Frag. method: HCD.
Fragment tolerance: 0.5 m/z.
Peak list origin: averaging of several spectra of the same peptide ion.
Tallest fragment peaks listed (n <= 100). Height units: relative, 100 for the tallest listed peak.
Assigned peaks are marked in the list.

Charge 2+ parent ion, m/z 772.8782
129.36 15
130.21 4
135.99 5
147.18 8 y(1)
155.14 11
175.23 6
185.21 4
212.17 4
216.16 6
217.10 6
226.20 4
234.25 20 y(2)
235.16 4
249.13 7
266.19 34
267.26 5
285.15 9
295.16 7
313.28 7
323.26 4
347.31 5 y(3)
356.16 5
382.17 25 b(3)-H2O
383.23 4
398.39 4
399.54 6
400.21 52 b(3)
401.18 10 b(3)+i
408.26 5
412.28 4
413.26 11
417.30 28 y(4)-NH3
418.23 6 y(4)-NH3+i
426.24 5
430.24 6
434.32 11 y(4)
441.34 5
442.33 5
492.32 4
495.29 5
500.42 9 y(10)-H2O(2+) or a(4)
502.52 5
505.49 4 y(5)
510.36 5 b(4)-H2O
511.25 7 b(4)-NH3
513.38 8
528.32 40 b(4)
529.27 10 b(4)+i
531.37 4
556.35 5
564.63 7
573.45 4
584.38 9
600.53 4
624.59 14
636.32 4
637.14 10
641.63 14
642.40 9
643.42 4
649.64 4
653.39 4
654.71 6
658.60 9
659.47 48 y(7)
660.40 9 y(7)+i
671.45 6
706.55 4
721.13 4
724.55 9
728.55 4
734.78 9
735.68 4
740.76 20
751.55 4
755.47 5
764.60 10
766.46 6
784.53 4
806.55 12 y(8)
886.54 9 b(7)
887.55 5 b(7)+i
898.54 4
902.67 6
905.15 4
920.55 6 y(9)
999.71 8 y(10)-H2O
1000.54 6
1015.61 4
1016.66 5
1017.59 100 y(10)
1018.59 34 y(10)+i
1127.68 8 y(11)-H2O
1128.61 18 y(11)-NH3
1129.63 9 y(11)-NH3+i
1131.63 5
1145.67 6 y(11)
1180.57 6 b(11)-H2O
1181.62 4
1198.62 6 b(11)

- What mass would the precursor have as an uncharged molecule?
  The m/z less the proton mass (1.00728), all multiplied by 2, is 1543.742 Da.

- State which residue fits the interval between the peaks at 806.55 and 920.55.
  The residue matching the gap of 114.00 is asparagine (N), residue mass 114.04.

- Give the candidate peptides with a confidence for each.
  DFHQPNFPGASISK 0.99

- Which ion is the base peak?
  It is y(10) at m/z 1017.59: the last 10 residues (PNFPGASISK), charge 1+.

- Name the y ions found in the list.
  y1, y2, y3, y4, y5, y7, y8, y9, y10 and y11.

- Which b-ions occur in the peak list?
  b3, b4, b7 and b11.